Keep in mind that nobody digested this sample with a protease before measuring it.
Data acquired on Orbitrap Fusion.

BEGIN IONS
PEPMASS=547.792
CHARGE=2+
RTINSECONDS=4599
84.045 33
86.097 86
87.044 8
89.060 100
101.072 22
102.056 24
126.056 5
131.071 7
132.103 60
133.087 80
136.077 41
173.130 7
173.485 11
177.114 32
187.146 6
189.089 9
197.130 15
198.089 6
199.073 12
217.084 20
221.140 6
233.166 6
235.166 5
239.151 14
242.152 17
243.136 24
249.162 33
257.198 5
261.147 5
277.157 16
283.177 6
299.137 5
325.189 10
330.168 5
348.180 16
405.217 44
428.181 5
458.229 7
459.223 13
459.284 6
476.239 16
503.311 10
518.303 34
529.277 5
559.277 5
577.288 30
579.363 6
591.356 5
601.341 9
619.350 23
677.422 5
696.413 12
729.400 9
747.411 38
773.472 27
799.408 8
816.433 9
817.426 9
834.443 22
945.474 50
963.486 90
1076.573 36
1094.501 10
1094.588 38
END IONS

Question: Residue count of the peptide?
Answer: It has 9 residues.

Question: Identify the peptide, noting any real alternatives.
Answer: YLQLTQSEL - almost certain

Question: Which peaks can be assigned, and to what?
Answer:
b8: 963.486
immonium L/I: 86.097
y1: 132.103
b8-H2O: 945.474
b3: 405.217
immonium Y: 136.077
precursor: 1094.588
b6: 747.411
b4: 518.303
a2: 249.162
immonium E-H2O: 84.045
y5: 577.288
y2-H2O: 243.136
immonium E: 102.056
b5: 619.350
immonium Q: 101.072
b7: 834.443
int SE: 217.084
int LQ: 242.152
y4: 476.239
y3: 348.180
b2: 277.157
int SE-H2O: 199.073
b5-H2O: 601.341
int SE-CO: 189.089
b7-H2O: 816.433
b6-H2O: 729.400
y4-H2O: 458.229
y3-H2O: 330.168
y2: 261.147
y5-H2O: 559.277
a5: 591.356

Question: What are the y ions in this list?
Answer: y1, y2, y3, y4 and y5.

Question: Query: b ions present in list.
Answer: b2, b3, b4, b5, b6, b7 and b8.

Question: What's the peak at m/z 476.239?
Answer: The ion y4 accounts for m/z 476.239: the last 4 residues (QSEL), charge 1+.